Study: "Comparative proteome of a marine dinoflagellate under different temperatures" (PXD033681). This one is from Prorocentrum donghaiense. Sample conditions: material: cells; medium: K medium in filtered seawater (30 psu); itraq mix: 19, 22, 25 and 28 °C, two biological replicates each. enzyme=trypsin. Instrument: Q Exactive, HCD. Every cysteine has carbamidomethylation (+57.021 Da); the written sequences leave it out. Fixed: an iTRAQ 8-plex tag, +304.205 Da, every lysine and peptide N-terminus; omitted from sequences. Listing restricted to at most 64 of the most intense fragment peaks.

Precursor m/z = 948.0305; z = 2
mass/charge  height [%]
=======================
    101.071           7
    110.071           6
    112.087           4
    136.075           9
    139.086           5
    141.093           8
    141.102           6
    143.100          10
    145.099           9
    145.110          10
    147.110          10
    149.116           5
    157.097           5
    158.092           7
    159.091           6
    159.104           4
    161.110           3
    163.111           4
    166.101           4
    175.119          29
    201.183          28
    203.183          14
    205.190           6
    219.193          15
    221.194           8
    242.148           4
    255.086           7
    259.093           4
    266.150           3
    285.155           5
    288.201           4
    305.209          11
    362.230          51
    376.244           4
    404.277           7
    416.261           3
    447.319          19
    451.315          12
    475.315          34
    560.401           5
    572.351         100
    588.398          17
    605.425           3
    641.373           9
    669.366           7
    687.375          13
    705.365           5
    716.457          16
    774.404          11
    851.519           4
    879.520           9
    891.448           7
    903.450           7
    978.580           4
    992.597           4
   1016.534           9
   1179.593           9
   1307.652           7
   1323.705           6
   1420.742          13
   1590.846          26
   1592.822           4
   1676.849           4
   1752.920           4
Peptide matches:
1) GILQYLESN(deam)GVQIR (99%)
Modified residues: deamidation on N9 | Chemical formula: C77[13C]7H139N22[15N]O26 | Calculated monoisotopic mass: 1894.0467 Da | Intensity explained: 60% | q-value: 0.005 | Stretches of unproven order: G10-V11
Peak assignments:
y1	175.12
y2	288.20
y3	416.26
y5	572.35
y6	687.38
y7	774.40
y8	903.45
y9	1016.53
y10	1179.59
y11	1307.65
y12	1420.74
b1	362.23
b2	475.32
b3	588.40
b4	716.46
b5	879.52
b6	992.60
b9	1323.71
y1-NH3	158.09
a2	447.32
a3	560.40
internal GV	157.10
internal LQ	242.15
internal GVQ	285.16
immonium Q	101.07
immonium R-NH3	112.09
immonium Y	136.08
cleaved tag	305.21